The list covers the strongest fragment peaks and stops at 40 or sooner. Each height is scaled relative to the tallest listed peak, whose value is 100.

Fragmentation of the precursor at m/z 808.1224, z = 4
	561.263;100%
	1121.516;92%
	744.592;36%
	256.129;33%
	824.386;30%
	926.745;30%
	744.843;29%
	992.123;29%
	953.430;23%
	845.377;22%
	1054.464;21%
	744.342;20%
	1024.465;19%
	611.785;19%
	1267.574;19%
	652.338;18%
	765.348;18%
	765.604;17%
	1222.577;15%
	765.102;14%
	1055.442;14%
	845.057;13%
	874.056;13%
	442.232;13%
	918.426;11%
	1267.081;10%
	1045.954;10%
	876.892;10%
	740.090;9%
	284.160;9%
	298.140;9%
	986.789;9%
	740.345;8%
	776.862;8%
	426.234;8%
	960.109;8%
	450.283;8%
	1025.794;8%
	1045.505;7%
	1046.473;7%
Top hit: GPTPVSASPEAKPESQEDAETPAEGDSDFKR
P(correct): 0.90
Not ruled out: -
Modifications: none; Monoisotopic mass: 3228.4695 Da; Precursor mass error: -2.8 ppm; Cleavages seen: 12 of 30; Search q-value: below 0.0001; Observed mass: 3228.460 Da
Annotated peaks: 450.283 (y3), 652.338 (y5), 824.386 (y7), 953.430 (y8), 1024.465 (y9), 1121.516 (y10), 561.263 (y10^2+), 1222.577 (y11), 611.785 (y11^2+), 1054.464 (y19^2+), 874.056 (y24^3+), 926.745 (y26^3+), 992.123 (y28^3+), 744.342 (y28^4+), 1025.794 (y29^3+), 256.129 (b3), 1046.473 (b21-NH3^2+), 284.160 (internal-PVS), 298.140 (internal-PEA), 426.234 (internal-PEAK), 744.592 (y28^4+ M+1), 744.843 (y28^4+ M+2)

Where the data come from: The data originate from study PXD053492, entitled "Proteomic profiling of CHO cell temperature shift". The sample was prepared from Cricetulus griseus. Sample conditions: strain: CHO-K1 (monoclonal antibody producing); material: cells; medium: SFM-II; treatment: temperature shift to 31 °C. Peptides were produced with trypsin as the protease. Mass spectrometer Orbitrap Eclipse, fragmentation HCD.